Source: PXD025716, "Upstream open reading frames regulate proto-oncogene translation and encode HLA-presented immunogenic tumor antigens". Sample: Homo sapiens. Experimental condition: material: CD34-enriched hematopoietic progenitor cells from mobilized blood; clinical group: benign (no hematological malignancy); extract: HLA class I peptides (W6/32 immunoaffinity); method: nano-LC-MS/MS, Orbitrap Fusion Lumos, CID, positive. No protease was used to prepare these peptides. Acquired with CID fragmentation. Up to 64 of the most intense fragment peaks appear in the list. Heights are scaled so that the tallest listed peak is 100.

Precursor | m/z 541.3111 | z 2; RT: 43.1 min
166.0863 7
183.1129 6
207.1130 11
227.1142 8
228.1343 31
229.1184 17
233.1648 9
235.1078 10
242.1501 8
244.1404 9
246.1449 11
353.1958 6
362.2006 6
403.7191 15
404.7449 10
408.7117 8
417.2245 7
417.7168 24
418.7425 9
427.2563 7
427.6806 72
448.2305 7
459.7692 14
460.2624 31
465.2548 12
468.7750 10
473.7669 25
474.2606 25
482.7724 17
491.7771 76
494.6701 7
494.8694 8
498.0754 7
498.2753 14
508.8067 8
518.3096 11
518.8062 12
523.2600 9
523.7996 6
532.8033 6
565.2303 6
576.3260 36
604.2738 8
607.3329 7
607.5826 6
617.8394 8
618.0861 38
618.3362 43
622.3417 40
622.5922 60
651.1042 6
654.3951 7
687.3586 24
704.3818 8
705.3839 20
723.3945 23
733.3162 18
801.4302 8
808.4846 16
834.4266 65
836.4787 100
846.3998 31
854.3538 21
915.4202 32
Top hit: SRFGKFIQV - 99%
PTMs: none
Precursor error: -0.3 ppm
Matched intensity: 30%
Bonds covered: 6 of 8
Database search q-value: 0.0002
Order taken from the database: S1-R2, F3-G4
Assigned peaks:
166.0863 7 <?>
183.1129 6 <?>
207.1130 11 <?>
227.1142 8 <b2-17>
228.1343 31 <y2-18>
229.1184 17 <y2-17>
233.1648 9 <?>
235.1078 10 <?>
242.1501 8 <?>
244.1404 9 <b2>
246.1449 11 <y2>
353.1958 6 <b6-18(2+)>
362.2006 6 <b6(2+)>
403.7191 15 <?>
404.7449 10 <?>
408.7117 8 <?>
417.2245 7 <?>
417.7168 24 <?>
418.7425 9 <b7(2+)>
427.2563 7 <?>
427.6806 72 <?>
448.2305 7 <b4>
459.7692 14 <?>
460.2624 31 <?>
465.2548 12 <?>
468.7750 10 <?>
473.7669 25 <b8-18(2+)>
474.2606 25 <b8-17(2+)>
482.7724 17 <b8(2+)>
491.7771 76 <?>
494.6701 7 <?>
494.8694 8 <?>
498.0754 7 <?>
498.2753 14 <?>
508.8067 8 <?>
518.3096 11 <?>
518.8062 12 <?>
523.2600 9 <?>
523.7996 6 <?>
532.8033 6 <prec-17(2+)>
565.2303 6 <?>
576.3260 36 <b5>
604.2738 8 <?>
607.3329 7 <?>
607.5826 6 <?>
617.8394 8 <?>
618.0861 38 <?>
618.3362 43 <?>
622.3417 40 <?>
622.5922 60 <?>
651.1042 6 <?>
654.3951 7 <?>
687.3586 24 <?>
704.3818 8 <?>
705.3839 20 <b6-18>
723.3945 23 <b6>
733.3162 18 <?>
801.4302 8 <?>
808.4846 16 <a7>
834.4266 65 <?>
836.4787 100 <b7>
846.3998 31 <?>
854.3538 21 <?>
915.4202 32 <?>
Likely interfering peptide: AYLEAHETF, charge 2, m/z 540.75; its peaks: y1 166.0863, b2 235.1078, y5 604.2738, y6 733.3162, y7 846.3998, b8 915.4202